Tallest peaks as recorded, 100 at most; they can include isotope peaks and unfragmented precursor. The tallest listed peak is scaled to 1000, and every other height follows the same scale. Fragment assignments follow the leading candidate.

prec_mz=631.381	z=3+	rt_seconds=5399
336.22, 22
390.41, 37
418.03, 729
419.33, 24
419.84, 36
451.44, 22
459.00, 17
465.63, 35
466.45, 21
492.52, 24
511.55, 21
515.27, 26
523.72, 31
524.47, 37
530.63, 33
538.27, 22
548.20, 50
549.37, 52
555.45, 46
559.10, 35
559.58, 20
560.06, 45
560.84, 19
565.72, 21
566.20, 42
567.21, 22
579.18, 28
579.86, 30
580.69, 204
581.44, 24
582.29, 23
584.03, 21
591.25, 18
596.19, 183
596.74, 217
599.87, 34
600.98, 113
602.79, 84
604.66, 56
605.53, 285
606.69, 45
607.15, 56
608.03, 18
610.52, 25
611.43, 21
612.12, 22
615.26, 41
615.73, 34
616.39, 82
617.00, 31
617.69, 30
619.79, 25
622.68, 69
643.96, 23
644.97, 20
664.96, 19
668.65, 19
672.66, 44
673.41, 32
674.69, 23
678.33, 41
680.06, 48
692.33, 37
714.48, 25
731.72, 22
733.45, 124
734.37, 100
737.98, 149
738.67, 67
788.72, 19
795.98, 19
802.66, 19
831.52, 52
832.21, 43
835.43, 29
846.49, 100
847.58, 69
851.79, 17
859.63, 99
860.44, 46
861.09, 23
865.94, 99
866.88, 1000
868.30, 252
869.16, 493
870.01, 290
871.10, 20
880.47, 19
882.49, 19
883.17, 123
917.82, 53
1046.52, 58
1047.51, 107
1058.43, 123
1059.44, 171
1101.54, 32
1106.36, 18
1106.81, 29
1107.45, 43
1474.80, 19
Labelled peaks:
418.03,y(5)^2
1046.52,y(7)
523.72,y(7)^2
580.69,y(8)^2
1474.80,y(10)
737.98,y(10)^2
733.45,b(3)
846.49,b(4)
1058.43,b(6)
859.63,b(10)^2
847.58,b(4) 13C
ID: [+304.2071]-IWEIPDGGLK[+304.2071]R
ID confidence: very high
Modifications: a TMTpro tag on the N-terminus and a TMTpro tag on K10
Formula: C75[13C]14H144N18[15N]4O22
Calculated mass: 1891.1177 Da
From protein: Coronin-2B (Coro2b, Q8BH44)
Location: 114-124
Taxon: Mus musculus
Residues the ladder does not order: W2-E3, P5-D6, G7-K10

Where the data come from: Sample origin: Mus musculus. Experimental condition: material: retina; mixed conditions: nine mouse strains at 4, 12 and 18 months, both sexes, plus pooled carrier channel. Protease for the digest: trypsin. Precursors were fragmented using CID; instrument: Orbitrap Eclipse. The fragment scans are low resolution (about ±0.5 m/z).